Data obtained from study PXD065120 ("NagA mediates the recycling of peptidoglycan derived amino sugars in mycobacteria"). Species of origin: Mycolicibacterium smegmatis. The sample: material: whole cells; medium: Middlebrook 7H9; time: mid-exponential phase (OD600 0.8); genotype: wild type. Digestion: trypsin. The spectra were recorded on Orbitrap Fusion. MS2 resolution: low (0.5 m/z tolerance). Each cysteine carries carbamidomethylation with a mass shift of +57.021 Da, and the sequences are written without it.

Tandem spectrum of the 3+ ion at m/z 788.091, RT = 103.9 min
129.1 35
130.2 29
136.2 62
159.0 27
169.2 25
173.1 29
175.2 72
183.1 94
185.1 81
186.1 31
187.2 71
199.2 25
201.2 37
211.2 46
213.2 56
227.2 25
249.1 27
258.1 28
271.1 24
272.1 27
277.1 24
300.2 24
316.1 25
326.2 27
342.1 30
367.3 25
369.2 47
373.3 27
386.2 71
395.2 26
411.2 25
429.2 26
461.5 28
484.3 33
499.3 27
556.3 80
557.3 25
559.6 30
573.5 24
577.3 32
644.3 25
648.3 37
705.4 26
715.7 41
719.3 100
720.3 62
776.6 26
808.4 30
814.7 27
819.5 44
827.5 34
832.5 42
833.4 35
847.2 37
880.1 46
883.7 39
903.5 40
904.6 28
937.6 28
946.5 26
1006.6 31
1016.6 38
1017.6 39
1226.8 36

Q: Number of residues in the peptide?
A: The peptide has 22 residues.

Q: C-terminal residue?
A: Arginine, written R.

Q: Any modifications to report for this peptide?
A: No modifications to list.

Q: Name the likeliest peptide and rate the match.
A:
  YIQTAQAAGTMPILALYGIPNR	99%

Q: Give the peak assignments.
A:
136.2	immonium Y
175.2	y1
249.1	a2
271.1	y2-H2O
272.1	y2-NH3
277.1	b2
386.2	y3
499.3	y4
556.3	y5
557.3	y5 13C
577.3	b5
705.4	b6
719.3	y6
832.5	y7
903.5	y8
904.6	y8 13C
1016.6	y9
1226.8	y11

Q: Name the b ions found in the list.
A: b2, b5 and b6.

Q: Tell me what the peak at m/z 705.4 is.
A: m/z 705.4, ion b6, the first 6 residues (YIQTAQ), charge 1+.

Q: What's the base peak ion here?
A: You are looking at y6 at m/z 719.3, which corresponds to the last 6 residues (YGIPNR), charge 1+.